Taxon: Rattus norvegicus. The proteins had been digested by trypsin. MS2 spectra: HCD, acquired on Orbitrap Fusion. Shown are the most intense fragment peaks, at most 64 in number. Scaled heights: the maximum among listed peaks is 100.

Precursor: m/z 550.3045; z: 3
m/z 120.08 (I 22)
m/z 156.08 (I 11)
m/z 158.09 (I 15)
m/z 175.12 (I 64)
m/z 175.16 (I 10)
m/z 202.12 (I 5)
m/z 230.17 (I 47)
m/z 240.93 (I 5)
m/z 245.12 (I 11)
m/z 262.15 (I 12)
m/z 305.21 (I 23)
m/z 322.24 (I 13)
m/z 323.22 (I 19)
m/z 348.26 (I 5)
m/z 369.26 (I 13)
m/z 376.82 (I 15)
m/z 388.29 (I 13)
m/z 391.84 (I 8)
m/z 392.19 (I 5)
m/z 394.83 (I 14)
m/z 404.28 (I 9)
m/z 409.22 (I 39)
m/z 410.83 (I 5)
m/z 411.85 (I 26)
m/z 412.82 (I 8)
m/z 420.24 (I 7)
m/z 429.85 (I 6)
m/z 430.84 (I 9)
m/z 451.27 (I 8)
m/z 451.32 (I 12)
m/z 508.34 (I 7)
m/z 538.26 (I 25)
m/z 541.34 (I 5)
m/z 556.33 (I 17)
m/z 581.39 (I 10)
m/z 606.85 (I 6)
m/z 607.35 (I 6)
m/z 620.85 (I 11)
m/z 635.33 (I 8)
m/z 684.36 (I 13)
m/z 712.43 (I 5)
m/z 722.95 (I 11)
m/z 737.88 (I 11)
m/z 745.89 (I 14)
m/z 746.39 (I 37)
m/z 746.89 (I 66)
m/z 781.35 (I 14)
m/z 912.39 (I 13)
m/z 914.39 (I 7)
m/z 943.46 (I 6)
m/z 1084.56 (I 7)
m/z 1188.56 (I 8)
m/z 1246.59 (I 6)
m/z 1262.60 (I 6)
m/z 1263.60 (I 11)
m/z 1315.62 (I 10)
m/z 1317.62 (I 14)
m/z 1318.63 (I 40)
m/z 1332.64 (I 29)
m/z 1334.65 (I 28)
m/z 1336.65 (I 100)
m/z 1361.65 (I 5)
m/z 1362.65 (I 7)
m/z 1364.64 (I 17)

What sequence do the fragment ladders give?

The precursor ion (m/z 550.3045, charge 3+) has a neutral mass of 1647.892 Da.

y ions in order from the C-terminus, measured from water plus a proton (19.018):
y1 175.12: +156.10 = R
y2 262.15: +87.03 = S
y3 409.22: +147.07 = F
y4 538.26: +129.04 = E
y? 781.35: +243.09 = a gap that fits D + Q, or E + N, or G + W (order open)
y? 912.39: +131.04 = M
Taking the last y ion from MH+ leaves 736.51 = K(+304.21) with the terminal +304.21

That gives [+304.2071]-K[+304.2071]M<243.09>EFSR; these steps do not settle the rest.

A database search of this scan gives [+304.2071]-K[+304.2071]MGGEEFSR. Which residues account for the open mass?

GGE accounts for the 243.09 gap (calc. 243.086).
Peptide mass: 1647.890 Da (calculated).

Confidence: very strong
Identified fragments:
y(1) 175.12
y(2) 262.15
y(3) 409.22
y(4) 538.26
y(7) 781.35
y(8) 912.39
b(1)^2+ 369.26
b(5)^2+ 556.33
b(6)^2+ 620.85
y(1)-NH3 158.09
y(2)-NH3 245.12
y(3)-NH3 392.19
immonium F 120.08
cleaved tag 305.21